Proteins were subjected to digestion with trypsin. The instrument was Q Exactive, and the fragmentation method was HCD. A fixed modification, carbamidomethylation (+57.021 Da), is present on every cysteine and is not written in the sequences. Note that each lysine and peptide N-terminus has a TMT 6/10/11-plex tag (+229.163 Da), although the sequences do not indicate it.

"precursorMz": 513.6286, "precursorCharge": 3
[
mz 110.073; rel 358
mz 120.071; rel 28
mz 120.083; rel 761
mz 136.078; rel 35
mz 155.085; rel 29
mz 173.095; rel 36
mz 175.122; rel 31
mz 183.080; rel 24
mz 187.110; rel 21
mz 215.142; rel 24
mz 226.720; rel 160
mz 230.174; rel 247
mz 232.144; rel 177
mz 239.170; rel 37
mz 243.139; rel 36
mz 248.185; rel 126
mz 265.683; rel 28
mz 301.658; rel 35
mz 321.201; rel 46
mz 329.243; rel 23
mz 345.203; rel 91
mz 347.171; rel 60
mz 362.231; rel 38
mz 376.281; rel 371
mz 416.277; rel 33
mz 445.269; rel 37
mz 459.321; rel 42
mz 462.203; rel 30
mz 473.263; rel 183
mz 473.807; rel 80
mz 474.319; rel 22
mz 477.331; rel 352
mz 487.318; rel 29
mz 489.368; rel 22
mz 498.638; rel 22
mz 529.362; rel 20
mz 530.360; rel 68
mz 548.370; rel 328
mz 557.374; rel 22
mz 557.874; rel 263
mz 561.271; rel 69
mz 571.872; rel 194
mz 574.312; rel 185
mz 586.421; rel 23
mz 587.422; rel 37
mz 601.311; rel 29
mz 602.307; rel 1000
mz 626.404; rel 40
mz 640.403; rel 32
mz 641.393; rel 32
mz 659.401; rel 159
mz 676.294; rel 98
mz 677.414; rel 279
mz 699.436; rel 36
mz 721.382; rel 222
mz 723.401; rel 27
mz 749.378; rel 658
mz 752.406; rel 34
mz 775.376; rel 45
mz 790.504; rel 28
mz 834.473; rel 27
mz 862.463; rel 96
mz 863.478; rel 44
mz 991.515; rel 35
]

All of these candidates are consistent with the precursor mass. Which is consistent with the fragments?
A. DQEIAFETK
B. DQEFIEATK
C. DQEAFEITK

Final answer: B, DQEFIEATK. In terms of matched b and y ions, the counts are 6 for A, 12 for B and 6 for C.

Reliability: confident
Marked peaks: b3 at 602.307, immonium F at 120.083, b4 at 749.378, y1 at 376.281, y2 at 477.331, y3 at 548.370, y4 at 677.414, whole tag at 230.174, a4 at 721.382, a3 at 574.312, b2 at 473.263, y4-H2O at 659.401, b5 at 862.463, b1 at 345.203, y3-H2O at 530.360, b5 isotope at 863.478, y2-H2O at 459.321, a2 at 445.269, y2++ at 239.170, internal IE at 243.139, internal AT at 173.095, b6 at 991.515, internal AT-H2O at 155.085, y3-H2O++ at 265.683, y5 at 790.504, a5 at 834.473, internal IE-CO at 215.142